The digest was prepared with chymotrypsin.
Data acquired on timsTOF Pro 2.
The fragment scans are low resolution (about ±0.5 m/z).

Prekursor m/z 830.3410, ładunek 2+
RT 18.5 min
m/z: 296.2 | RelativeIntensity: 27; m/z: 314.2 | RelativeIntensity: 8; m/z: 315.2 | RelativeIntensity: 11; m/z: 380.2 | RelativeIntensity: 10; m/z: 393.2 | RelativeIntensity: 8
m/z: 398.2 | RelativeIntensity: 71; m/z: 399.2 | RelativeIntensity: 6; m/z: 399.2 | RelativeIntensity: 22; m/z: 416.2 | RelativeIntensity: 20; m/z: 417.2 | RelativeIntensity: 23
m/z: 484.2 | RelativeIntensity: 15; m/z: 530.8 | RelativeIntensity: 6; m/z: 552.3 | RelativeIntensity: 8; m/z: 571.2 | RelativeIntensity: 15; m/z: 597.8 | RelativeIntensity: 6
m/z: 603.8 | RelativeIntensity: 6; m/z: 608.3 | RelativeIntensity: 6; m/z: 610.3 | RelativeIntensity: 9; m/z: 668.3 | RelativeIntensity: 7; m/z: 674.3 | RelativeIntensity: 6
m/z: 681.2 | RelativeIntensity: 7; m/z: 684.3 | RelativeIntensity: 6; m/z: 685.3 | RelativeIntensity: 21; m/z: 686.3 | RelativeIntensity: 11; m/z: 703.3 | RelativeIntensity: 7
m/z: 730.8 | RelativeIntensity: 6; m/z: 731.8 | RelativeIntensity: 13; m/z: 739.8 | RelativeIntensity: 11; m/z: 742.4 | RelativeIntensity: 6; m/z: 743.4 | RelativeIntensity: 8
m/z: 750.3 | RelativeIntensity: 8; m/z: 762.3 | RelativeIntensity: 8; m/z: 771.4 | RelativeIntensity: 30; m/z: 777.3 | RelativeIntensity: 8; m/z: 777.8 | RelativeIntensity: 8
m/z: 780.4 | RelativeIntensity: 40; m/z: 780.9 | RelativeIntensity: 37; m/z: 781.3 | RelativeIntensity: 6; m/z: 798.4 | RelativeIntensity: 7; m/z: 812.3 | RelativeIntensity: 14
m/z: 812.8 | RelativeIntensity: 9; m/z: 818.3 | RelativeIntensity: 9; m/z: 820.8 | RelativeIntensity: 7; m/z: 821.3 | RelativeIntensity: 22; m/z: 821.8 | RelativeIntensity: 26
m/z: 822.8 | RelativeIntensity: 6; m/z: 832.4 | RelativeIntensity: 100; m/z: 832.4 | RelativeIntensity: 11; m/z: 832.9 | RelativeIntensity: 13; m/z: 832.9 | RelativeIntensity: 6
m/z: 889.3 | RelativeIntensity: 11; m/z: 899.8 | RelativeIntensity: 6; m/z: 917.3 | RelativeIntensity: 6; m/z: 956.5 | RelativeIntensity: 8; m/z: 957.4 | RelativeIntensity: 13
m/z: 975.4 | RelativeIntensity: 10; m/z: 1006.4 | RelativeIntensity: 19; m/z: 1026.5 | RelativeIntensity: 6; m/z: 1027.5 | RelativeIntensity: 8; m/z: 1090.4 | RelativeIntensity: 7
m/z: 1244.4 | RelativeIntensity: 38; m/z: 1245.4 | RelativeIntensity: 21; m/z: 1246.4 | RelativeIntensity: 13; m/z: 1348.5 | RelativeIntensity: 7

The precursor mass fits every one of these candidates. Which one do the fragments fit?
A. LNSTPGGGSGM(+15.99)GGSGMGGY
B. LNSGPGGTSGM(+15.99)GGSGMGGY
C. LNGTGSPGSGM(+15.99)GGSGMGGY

Choice A (LNSTPGGGSGM(+15.99)GGSGMGGY).

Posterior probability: 99%
Marked peaks: y_3 at 296.2, y_5 at 484.2, y_6 at 571.2, y_8 at 685.3, y_9 at 832.4, y_10 at 889.3, y_13 at 1090.4, y_15 at 1244.4, b_3 at 315.2, b_4 at 416.2, b_8 at 684.3, b_9 at 771.4, b_11 at 975.4, b_4-H2O at 398.2, b_6-H2O at 552.3, b_7-NH3 at 610.3, b_11-H2O at 957.4, a_9 at 743.4, p-H2O²⁺ at 821.3, y_8 iso1 at 686.3, y_15 iso1 at 1245.4